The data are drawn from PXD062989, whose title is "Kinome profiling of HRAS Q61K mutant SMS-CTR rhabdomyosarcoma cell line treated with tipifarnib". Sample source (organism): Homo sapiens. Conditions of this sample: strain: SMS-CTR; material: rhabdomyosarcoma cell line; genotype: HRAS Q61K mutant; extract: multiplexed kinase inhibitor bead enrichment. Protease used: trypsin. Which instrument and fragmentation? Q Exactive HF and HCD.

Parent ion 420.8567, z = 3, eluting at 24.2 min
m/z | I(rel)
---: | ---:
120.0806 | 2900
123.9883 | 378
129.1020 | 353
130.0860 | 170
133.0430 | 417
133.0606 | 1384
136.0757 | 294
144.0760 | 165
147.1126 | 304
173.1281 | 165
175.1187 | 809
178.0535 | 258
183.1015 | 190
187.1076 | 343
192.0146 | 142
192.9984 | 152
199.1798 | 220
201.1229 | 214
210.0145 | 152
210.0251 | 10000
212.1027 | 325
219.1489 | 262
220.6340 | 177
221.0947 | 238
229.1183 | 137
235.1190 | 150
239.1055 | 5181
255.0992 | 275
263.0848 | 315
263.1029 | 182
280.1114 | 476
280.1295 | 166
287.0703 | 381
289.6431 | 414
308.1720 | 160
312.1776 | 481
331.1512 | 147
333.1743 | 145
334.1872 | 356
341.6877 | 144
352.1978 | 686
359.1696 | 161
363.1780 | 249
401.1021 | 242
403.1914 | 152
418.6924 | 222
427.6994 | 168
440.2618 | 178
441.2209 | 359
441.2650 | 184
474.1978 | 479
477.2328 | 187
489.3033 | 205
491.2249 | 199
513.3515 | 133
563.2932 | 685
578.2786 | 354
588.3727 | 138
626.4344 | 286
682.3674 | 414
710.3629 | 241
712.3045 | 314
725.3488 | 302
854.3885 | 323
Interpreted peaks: 120.0806 (F immonium); 133.0430 (a1); 175.1187 (y1); 280.1114 (a2); 289.6431 (y4²⁺); 312.1776 (y2); 363.1780 (y5²⁺); 418.6924 (y6-H2O²⁺); 427.6994 (y6²⁺); 441.2209 (y3); 477.2328 (y7²⁺); 578.2786 (y4); 725.3488 (y5); 854.3885 (y6)
Peptide candidates:
- C[+57.0215]FVEFHEHR [fairly high, 95%]
PTMs: carbamidomethylation on C1 | Elemental formula: C56H77N17O15S | Precursor error: -1.8 ppm | Cleavages seen: 7 of 8 | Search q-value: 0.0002 | Protein's organism: Homo sapiens | Residues whose order the peaks leave open: C1-F2